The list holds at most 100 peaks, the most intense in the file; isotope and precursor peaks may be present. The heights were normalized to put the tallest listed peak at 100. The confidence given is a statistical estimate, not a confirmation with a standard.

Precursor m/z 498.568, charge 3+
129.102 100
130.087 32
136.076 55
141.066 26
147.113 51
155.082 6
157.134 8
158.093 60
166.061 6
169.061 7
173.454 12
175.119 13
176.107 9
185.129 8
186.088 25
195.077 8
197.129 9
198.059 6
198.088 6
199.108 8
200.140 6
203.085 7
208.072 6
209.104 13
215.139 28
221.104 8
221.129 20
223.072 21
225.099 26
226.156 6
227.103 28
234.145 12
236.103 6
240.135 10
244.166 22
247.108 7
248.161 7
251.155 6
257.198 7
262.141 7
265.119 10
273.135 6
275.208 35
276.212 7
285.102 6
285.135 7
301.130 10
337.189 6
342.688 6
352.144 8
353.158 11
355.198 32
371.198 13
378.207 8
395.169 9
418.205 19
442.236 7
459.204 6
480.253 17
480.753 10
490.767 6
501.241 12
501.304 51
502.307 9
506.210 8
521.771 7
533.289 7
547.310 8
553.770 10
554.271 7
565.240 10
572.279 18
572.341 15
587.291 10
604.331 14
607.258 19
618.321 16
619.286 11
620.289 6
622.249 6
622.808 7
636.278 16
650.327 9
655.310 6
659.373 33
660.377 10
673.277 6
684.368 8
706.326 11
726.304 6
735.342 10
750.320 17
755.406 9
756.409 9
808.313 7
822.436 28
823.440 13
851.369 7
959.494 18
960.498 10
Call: NAAMM[Oxidation]HYSAPEKK
Est. probability: 0.90
Not ruled out: NAAM[Oxidation]MHYSAPEKK (prob. 0.10)
The peaks do not settle the modification site.
PTMs: oxidation on M5
Chemical formula: C63H100N18O20S2
Theoretical neutral mass: 1492.6803 Da
Matched intensity: 48%
Bond coverage: 10 of 12
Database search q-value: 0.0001
From protein: Creatinase (HMPREF0397_1178, D5RD93)
Fragment annotation, assuming the first: y1-H2O at 129.102 | y1-NH3 at 130.087 | immonium Y at 136.076 | y1 at 147.113 | a2 at 158.093 | b2-NH3 at 169.061 | b2 at 186.088 | y4++ at 251.155 | y2-H2O at 257.198 | y2 at 275.208 | y2 iso1 at 276.212 | internal PEK-H2O at 337.189 | internal PEK at 355.198 | y8++ at 480.253 | y8++ iso1 at 480.753 | y4 at 501.304 | y4 iso1 at 502.307 | y9-CH4SO++ at 521.771 | y9++ at 553.770 | y9++ iso1 at 554.271 | y5 at 572.341 | y10-CH4SO++ at 587.291 | y10++ at 619.286 | y6 at 659.373 | y6 iso1 at 660.377 | y7 at 822.436 | y7 iso1 at 823.440 | y8 at 959.494 | y8 iso1 at 960.498

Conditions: The material is from Fusobacterium nucleatum subsp. nucleatum ATCC 23726. The sample: strain: ATCC 23726; material: cells; genome: NZ_CP028109.1. Enzyme used for proteolysis: trypsin. Data were collected with HCD fragmentation on Orbitrap Fusion.